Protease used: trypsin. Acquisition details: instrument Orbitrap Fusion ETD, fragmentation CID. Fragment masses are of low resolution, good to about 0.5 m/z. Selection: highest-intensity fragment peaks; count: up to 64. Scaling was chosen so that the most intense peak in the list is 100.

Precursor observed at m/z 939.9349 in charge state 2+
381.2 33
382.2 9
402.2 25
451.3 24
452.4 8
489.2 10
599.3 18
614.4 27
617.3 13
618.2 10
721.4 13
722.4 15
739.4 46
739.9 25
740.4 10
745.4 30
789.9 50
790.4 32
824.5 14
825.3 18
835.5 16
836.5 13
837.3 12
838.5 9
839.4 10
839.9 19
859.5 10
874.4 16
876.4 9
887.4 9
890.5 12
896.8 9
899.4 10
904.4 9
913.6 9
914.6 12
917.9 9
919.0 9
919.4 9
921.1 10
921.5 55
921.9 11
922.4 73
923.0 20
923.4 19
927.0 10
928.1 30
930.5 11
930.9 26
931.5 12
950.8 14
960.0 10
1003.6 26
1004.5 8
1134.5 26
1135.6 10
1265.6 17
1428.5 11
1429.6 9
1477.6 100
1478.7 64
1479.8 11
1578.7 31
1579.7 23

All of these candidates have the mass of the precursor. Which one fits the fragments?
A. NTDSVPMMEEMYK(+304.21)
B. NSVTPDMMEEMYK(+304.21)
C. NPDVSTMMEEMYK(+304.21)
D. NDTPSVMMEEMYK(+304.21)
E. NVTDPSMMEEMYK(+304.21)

The answer is NSVTPDMMEEMYK(+304.21), option B.

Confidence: secure, 99%
Assignments:
451.3: y1+
614.4: y2+
745.4: y3+
874.4: y4+
1003.6: y5+
1134.5: y6+
1477.6: y9+
739.4: y9++
1578.7: y10+
789.9: y10++
839.4: y11++
402.2: b4+
876.4: b8+
1428.5: b12+
1265.6: y7+ or b11+
930.9: precursor-H2O++
452.4: y1+ isotope
1004.5: y5+ isotope
1135.6: y6+ isotope
1429.6: b12+ isotope
1478.7: y9+ isotope
1579.7: y10+ isotope